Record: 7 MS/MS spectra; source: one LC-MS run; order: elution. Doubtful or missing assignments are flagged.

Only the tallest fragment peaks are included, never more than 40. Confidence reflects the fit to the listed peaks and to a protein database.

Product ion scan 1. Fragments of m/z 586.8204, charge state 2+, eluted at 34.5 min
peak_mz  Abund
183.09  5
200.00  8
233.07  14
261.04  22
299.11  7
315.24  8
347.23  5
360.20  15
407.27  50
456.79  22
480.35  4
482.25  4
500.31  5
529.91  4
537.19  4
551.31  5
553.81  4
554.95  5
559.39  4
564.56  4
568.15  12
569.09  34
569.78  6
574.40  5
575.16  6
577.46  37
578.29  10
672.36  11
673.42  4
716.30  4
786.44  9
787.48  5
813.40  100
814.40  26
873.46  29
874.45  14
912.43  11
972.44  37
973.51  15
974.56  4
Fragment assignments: {"y3": 347.23, "y5": 575.16, "y6": 672.36, "y7": 786.44, "y8": 873.46, "y9": 972.44, "b2": 200.00, "b3": 299.11, "b5": 500.31, "b9": 912.43, "b2-NH3": 183.09, "b5-H2O": 482.25, "precursor-H2O++": 577.46, "y6 isotope": 673.42, "y7 isotope": 787.48, "y8 isotope": 874.45, "y9 isotope": 973.51}
Ranking: {"AQVSNPVESLK as its M+1 isotope": "99%"}

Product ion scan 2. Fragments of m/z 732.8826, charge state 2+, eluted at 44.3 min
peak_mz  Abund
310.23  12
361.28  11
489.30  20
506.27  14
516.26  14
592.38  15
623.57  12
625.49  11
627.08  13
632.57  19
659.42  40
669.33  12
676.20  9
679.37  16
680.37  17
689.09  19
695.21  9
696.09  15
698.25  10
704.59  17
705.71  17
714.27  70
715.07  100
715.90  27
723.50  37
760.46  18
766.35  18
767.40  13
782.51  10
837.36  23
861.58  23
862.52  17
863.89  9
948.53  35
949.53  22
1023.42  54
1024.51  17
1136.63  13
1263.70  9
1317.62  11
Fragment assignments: {"y6": 592.38, "y7": 679.37, "y8": 766.35, "y9": 837.36, "y11": 1023.42, "y12": 1136.63, "y13++": 625.49, "b14": 1317.62, "b3-H2O": 310.23, "b7-H2O": 680.37, "precursor-H2O++": 723.50, "y11 isotope": 1024.51}
Ranking: {"LTIIGEASSDGVSSK as its M+1 isotope": "99%"}

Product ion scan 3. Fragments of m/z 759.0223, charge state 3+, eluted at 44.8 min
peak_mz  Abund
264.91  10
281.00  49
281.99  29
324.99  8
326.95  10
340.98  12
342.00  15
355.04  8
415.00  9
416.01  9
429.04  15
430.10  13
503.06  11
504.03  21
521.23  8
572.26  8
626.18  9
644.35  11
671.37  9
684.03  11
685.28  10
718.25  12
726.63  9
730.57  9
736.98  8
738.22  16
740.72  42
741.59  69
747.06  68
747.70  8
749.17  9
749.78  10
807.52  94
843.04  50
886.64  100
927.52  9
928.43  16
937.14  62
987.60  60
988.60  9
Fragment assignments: {"y6": 572.26, "y7": 685.28, "y9": 928.43, "y15++": 807.52, "y16++": 843.04, "y17++": 886.64, "y18++": 937.14, "y19++": 987.60, "b5": 504.03, "b14++": 738.22, "y14-H2O++": 749.78}
Ranking: {"N[+0.9840]GETTSAPTDEDKQDLGSAIPK": "90%"}

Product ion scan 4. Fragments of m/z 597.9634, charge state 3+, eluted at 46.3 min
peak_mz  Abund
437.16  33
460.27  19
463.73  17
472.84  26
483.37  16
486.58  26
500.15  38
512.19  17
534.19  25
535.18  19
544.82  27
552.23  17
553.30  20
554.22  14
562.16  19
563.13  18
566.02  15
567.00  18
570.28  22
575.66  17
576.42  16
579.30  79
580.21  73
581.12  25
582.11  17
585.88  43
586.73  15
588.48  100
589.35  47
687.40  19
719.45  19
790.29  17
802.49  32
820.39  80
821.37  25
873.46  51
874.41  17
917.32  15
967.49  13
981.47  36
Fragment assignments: {"y7": 820.39, "y8++": 460.27, "y10++": 553.30, "b7": 687.40, "b8": 802.49, "b9": 873.46, "b9++": 437.16, "b6-H2O": 570.28, "y7 isotope": 821.37, "b9 isotope": 874.41}
Ranking: {"KGVN[+0.9840]STVDAVN[+0.9840]GTWDVK": "55%", "something else": "45%"}

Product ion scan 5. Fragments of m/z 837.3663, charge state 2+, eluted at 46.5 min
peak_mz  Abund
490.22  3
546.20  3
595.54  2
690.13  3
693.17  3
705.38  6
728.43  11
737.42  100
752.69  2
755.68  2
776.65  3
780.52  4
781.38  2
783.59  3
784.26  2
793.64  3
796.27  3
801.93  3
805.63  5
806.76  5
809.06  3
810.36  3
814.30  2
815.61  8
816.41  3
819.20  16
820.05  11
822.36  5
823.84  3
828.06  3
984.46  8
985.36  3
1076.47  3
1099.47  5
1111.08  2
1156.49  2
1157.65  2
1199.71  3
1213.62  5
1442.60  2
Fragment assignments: {"y6": 546.20, "y7": 693.17, "y8": 780.52, "y10": 984.46, "y11": 1099.47, "y12": 1156.49, "y13": 1213.62, "y15++": 737.42, "b12": 1199.71, "b15": 1442.60, "y15-H2O++": 728.43, "a5": 490.22, "y8 isotope": 781.38, "y10 isotope": 985.36}
Ranking: {"LSPYGGN[+0.9840]GM[+15.9949]SFAGADGR": "95%"}

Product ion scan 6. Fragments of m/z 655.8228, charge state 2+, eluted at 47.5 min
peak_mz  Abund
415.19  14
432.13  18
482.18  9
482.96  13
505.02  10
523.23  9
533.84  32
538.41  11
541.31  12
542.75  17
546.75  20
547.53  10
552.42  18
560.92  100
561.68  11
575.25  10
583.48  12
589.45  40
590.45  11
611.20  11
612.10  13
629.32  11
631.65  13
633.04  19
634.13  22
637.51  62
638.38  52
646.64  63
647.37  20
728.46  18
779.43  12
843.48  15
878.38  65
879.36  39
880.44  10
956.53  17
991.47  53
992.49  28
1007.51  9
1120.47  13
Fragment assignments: {"y4": 432.13, "y9++": 505.02, "b4": 415.19, "b7": 779.43, "b8": 878.38, "b9": 991.47, "precursor-H2O++": 646.64, "b8 isotope": 879.36, "b9 isotope": 992.49}
Ranking: {"DEGISYNVISGR as its M+1 isotope": "35%", "something else": "65%"}

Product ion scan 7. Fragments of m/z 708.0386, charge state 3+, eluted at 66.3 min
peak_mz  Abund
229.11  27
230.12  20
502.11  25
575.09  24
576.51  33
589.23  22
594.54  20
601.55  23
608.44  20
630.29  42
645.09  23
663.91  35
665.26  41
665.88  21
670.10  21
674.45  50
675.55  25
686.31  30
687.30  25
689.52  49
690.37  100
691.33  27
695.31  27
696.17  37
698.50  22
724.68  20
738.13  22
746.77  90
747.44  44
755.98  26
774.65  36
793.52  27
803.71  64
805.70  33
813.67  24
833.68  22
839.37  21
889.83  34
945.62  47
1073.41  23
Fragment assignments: {"y6": 674.45, "y9": 945.62, "y11": 1073.41, "y12++": 601.55, "y14++": 665.26, "y15++": 746.77, "y16++": 803.71, "y17++": 839.37, "y18++": 889.83, "b7": 630.29, "b8": 793.52, "b13++": 589.23, "b16++": 724.68, "b17++": 774.65, "y15-H2O++": 738.13}
Ranking: {"DASATAIYGAQGAN[+0.9840]GVVLITTK": "90%"}

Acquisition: Proteolysis: trypsin. Mass spectrometer: LTQ Orbitrap Velos. Fragmentation method: CID. Fragments were measured at unit resolution, so match them within 0.5 m/z.